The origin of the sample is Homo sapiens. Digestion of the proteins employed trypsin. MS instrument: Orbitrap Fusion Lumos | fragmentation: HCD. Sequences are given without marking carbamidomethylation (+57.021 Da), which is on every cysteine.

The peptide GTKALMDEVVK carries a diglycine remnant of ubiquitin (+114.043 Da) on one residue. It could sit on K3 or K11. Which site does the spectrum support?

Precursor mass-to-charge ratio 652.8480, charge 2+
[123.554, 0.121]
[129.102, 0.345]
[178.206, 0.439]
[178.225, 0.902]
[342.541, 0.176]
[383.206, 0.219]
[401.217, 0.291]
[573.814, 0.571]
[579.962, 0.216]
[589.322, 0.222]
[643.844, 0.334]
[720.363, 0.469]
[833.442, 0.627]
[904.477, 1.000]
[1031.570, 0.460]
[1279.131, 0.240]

Localization to K3 is in line with y6 at 720.363, y7 at 833.442 and y8 at 904.477; localization to K11 is not. The modification is located at K3, i.e. GTK(gg)ALMDEVVK.

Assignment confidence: high, 99%
Fragment ions: 129.102 -> y1-H2O | 383.206 -> b3-H2O | 401.217 -> b3 | 573.814 -> y9++ | 589.322 -> y5 | 643.844 -> p-H2O++ | 720.363 -> y6 | 833.442 -> y7 | 904.477 -> y8